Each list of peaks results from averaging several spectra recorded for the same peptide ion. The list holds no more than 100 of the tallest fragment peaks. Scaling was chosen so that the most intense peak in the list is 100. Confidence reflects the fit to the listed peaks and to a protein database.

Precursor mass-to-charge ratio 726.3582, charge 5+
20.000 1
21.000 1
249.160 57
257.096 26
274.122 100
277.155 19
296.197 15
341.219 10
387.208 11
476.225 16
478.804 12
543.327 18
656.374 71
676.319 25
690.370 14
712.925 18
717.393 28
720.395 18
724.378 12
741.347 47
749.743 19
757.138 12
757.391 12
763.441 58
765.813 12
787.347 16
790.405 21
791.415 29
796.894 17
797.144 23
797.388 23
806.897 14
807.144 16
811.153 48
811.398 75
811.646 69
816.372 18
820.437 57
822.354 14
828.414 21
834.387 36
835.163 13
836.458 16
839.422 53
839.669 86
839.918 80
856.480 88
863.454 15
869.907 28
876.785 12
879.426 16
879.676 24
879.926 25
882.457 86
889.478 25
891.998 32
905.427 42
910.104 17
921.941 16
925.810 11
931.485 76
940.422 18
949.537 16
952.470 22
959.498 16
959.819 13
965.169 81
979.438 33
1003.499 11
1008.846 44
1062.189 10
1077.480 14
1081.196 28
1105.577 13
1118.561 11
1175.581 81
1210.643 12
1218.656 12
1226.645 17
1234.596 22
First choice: LC[+57.0215]LGC[+57.0215]MTFGEPDRGNHAWTLPEESSRPIIKR (confidence 99%)
PTMs: carbamidomethylation on C2 and carbamidomethylation on C5
Explained intensity: 35%
Source protein: 1-deoxyxylulose-5-phosphate synthase YajO (yajO, P77735)
Position in protein: 16-46
Fragment ions: 478.804 -> y8++ | 543.327 -> y9++ | 656.374 -> y11++ | 712.925 -> y12++ | 763.441 -> y13++ | 856.480 -> y14++ | 891.998 -> y15++ | 749.743 -> y19+++ | 820.437 -> y21+++ | 863.454 -> y22+++ | 882.457 -> y23+++ | 931.485 -> y24+++ | 965.169 -> y25+++ | 1008.846 -> y26+++ | 1062.189 -> y27+++ | 1081.196 -> y28+++ | 274.122 -> b2 | 387.208 -> b3

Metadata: Source species: Escherichia coli. Fragmentation method: HCD.